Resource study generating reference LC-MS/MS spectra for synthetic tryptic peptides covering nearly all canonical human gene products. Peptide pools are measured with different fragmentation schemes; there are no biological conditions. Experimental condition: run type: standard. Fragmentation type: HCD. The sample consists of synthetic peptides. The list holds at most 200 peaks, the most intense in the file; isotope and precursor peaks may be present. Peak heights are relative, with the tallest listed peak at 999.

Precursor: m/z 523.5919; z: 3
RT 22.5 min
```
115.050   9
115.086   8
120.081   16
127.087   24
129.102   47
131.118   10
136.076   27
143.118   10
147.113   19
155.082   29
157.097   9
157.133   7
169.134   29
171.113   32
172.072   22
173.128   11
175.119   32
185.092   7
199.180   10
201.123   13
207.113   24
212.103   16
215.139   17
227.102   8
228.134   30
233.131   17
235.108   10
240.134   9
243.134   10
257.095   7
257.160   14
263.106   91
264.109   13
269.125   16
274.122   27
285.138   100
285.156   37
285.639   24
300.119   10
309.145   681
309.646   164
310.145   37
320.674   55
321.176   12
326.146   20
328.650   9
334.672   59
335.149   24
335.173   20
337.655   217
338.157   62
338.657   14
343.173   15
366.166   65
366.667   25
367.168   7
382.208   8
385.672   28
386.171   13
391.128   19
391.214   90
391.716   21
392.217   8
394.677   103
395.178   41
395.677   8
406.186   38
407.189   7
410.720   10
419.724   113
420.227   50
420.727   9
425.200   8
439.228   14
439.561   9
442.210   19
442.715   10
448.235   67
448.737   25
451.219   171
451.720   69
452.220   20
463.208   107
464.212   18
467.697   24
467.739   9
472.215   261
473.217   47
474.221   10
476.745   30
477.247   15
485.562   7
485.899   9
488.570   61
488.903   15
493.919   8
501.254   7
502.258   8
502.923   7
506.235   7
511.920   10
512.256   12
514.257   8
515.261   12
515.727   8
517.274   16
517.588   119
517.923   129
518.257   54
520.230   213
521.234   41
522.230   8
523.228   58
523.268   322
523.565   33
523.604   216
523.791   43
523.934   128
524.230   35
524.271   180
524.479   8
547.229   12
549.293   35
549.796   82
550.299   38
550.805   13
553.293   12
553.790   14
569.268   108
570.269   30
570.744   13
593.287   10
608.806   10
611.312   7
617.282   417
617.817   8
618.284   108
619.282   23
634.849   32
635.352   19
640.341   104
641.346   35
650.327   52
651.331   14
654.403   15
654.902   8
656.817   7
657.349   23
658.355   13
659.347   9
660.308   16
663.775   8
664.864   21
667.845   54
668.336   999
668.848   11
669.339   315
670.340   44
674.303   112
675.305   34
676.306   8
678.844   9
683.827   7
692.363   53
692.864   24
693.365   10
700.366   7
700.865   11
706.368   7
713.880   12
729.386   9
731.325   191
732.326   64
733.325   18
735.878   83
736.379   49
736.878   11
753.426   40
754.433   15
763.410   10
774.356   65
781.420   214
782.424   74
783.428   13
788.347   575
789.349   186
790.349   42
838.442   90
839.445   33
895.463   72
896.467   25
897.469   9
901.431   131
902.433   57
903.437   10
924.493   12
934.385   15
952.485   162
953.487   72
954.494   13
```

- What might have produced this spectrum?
  1. RDAEPVLGGGPGGAC(+57.02)R - firm, 99%

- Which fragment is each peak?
  b6 at 668.34 | y6++ at 309.15 | y9 at 788.35 | y6 at 617.28 | b6 isotope at 669.34 | b4 at 472.22 | y7++ at 337.66 | b7 at 781.42 | y5 at 520.23 | y8 at 731.33 | y9 isotope at 789.35 | y10++ at 451.22 | y6++ isotope at 309.65 | b10 at 952.49 | y10 at 901.43 | prec-H2O+++ isotope at 517.92 | prec-H2O+++ at 517.59 | b8++ at 419.72 | y7 at 674.30 | b5 at 569.27 | y6 isotope at 618.28 | y4 at 463.21 | a6 at 640.34 | y9++ at 394.68 | b5++ at 285.14 | b7++ at 391.21 | b8 at 838.44 | b7 isotope at 782.42 | b10 isotope at 953.49 | b9 at 895.46 | y10++ isotope at 451.72 | b9++ at 448.24 | y8++ at 366.17 | y8 isotope at 732.33 | y7++ isotope at 338.16 | b6++ at 334.67 | y10 isotope at 902.43 | prec-H2O+++ 2nd isotope at 518.26 | b6-H2O at 650.33 | b8++ isotope at 420.23 | b4 isotope at 473.22 | b6 2nd isotope at 670.34 | y9 2nd isotope at 790.35 | y5 isotope at 521.23 | y9++ isotope at 395.18 | a7 at 753.43 | y3 at 406.19 | internal-LGGG at 285.16 | y6++ 2nd isotope at 310.15 | a6 isotope at 641.35 | y7 isotope at 675.31 | b8 isotope at 839.45 | internal-LG at 171.11 | y1 at 175.12 | internal-LGG at 228.13 | b10++ at 476.75 | b5 isotope at 570.27 | internal-GP at 155.08 | b9++ isotope at 448.74 | y8++ isotope at 366.67 | b9 isotope at 896.47 | b5++ isotope at 285.64 | internal-GP-CO at 127.09 | y2 at 335.15 | y6 2nd isotope at 619.28 | internal-GGG at 172.07 | b7++ isotope at 391.72 | b3-NH3 at 326.15 | y10++ 2nd isotope at 452.22 | b6++ isotope at 335.17 | y8 2nd isotope at 733.33 | y4 isotope at 464.21 | internal-GGP at 212.10 | internal-GGGP at 269.13 | b3 at 343.17 | b10++ isotope at 477.25 | a7 isotope at 754.43 | b9-H2O++ at 439.23 | y7++ 2nd isotope at 338.66 | b6-H2O isotope at 651.33 | b10 2nd isotope at 954.49 | b7 2nd isotope at 783.43 | a10 at 924.49 | internal-LG-CO at 143.12 | b7-H2O at 763.41 | b4 2nd isotope at 474.22 | b14-H2O++ at 608.81 | b8-H2O++ at 410.72 | y10 2nd isotope at 903.44 | b10-H2O++ at 467.74 | b9 2nd isotope at 897.47 | b8++ 2nd isotope at 420.73 | internal-GG at 115.05 | b14++ at 617.82 | b7++ 2nd isotope at 392.22 | y7 2nd isotope at 676.31 | internal-EP at 227.10 | b7-H2O++ at 382.21 | y9++ 2nd isotope at 395.68 | y3 isotope at 407.19 | y8++ 2nd isotope at 367.17

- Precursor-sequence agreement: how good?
  Since the calculated m/z is 523.5915, the error works out to +0.9 ppm.

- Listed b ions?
  b3, b4, b5, b6, b7, b8, b9, b10 and b14.